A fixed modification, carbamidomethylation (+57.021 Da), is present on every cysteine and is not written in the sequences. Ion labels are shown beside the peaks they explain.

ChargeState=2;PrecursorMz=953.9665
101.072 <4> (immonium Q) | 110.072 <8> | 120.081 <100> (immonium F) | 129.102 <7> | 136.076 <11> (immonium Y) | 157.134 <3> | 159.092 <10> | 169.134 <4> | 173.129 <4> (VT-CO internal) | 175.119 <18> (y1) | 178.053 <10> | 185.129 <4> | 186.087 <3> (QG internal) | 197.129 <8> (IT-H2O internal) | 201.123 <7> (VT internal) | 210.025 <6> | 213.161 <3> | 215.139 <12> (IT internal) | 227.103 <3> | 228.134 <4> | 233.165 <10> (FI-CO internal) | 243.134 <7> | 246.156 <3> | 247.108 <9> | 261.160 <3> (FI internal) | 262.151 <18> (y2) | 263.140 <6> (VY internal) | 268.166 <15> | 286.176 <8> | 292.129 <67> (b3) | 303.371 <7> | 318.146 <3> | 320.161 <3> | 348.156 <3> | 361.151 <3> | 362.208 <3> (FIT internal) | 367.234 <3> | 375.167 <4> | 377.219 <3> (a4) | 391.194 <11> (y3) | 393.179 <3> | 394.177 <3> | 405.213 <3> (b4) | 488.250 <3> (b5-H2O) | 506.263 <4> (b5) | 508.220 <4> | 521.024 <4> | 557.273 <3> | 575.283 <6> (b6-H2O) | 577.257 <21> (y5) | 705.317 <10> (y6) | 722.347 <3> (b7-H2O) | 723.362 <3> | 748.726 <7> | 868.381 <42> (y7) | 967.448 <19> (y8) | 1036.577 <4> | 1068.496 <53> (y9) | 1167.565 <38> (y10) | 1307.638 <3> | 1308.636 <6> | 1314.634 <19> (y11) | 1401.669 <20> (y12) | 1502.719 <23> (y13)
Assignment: SGFITSFVTVYQGEESR
Estimated probability: 0.99
Modified residues: none; Chemical formula: C85H127N21O29; Mass error: +4.0 ppm; Share of listed intensity explained: 77%; Bond coverage: 13 of 16; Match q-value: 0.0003; Residues the ladder does not order: S1-F3, G13-E14

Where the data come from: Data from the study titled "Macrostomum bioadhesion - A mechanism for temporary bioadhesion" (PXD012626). The sample material stems from Macrostomum lignano. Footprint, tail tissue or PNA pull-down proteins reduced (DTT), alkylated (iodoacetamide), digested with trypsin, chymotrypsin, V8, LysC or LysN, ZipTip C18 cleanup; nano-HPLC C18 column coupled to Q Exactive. Conditions of this sample: strain: DV1; material: tail tissue; extract: deglycosylated. Proteins were cut into peptides with trypsin. The spectra come from Q Exactive, and fragmentation was by HCD.